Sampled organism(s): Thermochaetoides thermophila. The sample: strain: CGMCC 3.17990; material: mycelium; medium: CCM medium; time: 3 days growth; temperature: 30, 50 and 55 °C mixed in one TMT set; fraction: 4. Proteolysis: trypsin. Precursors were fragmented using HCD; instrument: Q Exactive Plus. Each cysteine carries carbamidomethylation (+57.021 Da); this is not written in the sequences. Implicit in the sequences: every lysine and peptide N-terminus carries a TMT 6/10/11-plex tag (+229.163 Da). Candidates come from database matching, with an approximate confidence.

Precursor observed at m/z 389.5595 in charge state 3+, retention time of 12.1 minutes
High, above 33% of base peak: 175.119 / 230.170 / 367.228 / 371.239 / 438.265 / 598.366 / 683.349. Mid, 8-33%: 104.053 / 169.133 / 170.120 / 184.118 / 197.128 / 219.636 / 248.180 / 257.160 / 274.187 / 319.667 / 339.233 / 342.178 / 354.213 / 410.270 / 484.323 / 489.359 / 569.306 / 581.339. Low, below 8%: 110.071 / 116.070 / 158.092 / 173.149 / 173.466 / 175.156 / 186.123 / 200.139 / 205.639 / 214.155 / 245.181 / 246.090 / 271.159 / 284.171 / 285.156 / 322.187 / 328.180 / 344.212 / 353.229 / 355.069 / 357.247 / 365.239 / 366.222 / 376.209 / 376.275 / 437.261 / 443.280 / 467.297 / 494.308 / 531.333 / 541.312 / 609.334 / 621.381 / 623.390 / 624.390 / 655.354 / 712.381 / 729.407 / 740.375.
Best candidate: HAMNLPVR (prob. 99%)
Formula: C48[13C]4H88N15[15N]O12S
Calculated monoisotopic mass: 1165.6593 Da
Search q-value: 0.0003
Protein match: Ribosomal protein s13-like protein (CTHT_0029240, G0S836)
Measured neutral mass: 1165.657 Da
Order not shown by the fragments: none
Fragment assignments: 104.053 (immonium M), 110.071 (immonium H), 158.092 (y1-NH3+), 169.133 (internal PV-CO), 175.119 (y1+), 184.118 (b1++), 186.123 (y3++), 197.128 (internal PV), 219.636 (b2++), 230.170 (cleaved tag), 246.090 (internal MN), 257.160 (y2-NH3+), 274.187 (y2+), 285.156 (b3++), 339.233 (a1+), 342.178 (b4++), 353.229 (y3-H2O+), 354.213 (y3-NH3+), 367.228 (b1+), 371.239 (y3+), 410.270 (a2+), 438.265 (b2+), 467.297 (y4-NH3+), 484.323 (y4+), 541.312 (a3+), 569.306 (b3+), 581.339 (y5-NH3+), 598.366 (y5+), 655.354 (a4+), 683.349 (b4+), 712.381 (y6-NH3+), 729.407 (y6+)